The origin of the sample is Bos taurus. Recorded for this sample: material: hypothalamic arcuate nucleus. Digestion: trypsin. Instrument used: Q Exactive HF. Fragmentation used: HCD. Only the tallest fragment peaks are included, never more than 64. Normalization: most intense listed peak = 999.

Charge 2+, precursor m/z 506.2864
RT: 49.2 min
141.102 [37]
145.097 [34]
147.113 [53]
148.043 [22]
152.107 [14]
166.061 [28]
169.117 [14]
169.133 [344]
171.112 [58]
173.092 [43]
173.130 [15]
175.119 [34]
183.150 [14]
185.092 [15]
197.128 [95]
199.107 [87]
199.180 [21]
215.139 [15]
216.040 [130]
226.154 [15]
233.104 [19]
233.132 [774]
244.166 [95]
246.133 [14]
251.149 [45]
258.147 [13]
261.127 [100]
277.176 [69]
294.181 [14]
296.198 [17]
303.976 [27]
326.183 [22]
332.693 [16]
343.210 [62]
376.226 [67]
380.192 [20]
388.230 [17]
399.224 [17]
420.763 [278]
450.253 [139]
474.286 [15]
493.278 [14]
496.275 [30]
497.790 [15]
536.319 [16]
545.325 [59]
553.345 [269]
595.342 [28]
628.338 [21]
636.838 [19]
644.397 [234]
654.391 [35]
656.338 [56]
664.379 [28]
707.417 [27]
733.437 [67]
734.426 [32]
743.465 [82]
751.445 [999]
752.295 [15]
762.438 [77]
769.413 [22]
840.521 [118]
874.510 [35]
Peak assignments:
175.119  y1+
343.210  y3+
553.345  y5+
277.176  y5++
654.391  y6+
751.445  y7+
376.226  y7++
261.127  b2+
326.183  y3-NH3+
536.319  y5-NH3+
733.437  y7-H2O+
734.426  y7-NH3+
197.128  b2-CH4SO+
294.181  b3-CH4SO+
233.132  a2+
474.286  parent-CH4SO++
171.112  internal-PT-CO
199.107  internal-PT
Peptide: M(ox)IPTPLPAR
Probability: 99%
Runners-up: -
Modified residues: oxidation on M1 | Chemical formula: C45H78N12O12S | Mass error: -0.0 ppm | Cleavages seen: 5 of 8 | Species: Bos taurus | Precursor neutral mass: 1010.558 Da
Probable second peptide in the scan: IHELYLPK, charge 2, m/z 506.79; its peaks: y1+ 147.113, y2+ 244.166, b2+ 251.149, b3+ 380.192, b4+ 493.278, b5+ 656.338, y6+ 762.438